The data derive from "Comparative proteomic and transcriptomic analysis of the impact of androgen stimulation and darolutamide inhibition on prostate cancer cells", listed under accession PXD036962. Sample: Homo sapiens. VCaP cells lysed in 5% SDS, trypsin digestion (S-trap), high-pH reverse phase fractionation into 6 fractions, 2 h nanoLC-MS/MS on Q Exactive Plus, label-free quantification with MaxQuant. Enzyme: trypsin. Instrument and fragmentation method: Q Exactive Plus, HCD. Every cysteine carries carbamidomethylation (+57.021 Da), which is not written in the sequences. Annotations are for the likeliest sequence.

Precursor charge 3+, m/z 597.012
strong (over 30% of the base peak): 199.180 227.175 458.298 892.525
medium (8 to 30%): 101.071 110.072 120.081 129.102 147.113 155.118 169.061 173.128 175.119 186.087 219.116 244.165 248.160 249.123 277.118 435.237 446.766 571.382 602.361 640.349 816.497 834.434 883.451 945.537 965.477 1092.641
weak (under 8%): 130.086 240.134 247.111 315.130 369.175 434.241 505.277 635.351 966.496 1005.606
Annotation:
147.11,y1
248.16,y2
458.30,y4
571.38,y5
892.53,y8
446.77,y8^2+
1005.61,y9
1092.64,y10
227.18,b2
129.10,y1-H2O
130.09,y1-NH3
199.18,a2
186.09,GQ internal
315.13,GQE internal
435.24,LPSH internal
101.07,Imm-Q
110.07,Imm-H
Candidate sequences:
- LLGQEGVSLPSHLPLTK, probability 0.99
Modified residues: none
Molecular formula: C81H137N21O24
Calculated mass: 1788.0145 Da
Cleavages seen: 8 of 16
Source protein: Cyclic AMP-responsive element-binding protein 3-like protein 4 (CREB3L4, Q8TEY5)
Taxon: Homo sapiens
Measured neutral mass: 1788.014 Da